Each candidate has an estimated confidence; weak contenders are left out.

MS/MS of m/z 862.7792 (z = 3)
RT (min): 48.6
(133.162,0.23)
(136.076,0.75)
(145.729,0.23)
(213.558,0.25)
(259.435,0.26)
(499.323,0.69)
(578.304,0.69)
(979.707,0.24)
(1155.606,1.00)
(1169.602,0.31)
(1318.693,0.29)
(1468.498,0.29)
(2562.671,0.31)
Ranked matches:
1. AADALSWGLVNAVYPADELMPAALK, possible
Measured neutral mass: 2585.316 Da
Fragment matches:
136.08 → imm. Y
499.32 → y5+
578.30 → y11++
1155.61 → y11+
1169.60 → b12+
1318.69 → y12+

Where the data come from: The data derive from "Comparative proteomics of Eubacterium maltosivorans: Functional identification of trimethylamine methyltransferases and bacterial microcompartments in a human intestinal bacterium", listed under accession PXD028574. Species sampled: Eubacterium maltosivorans. Cell pellets were sonicated, reduced (DTT), denatured (urea), alkylated (acrylamide), cleaned up by PAC on speedbeads, trypsin-digested overnight; peptides analysed by nanoLC-MS/MS on an Orbitrap Exploris 480. Recorded for this sample: material: cells; medium: basal medium with 2.5 g/L peptone and 2.5 g/L yeast extract; time: late exponential phase. The digesting enzyme was trypsin. Fragmentation: HCD; instrument: Orbitrap Exploris 480.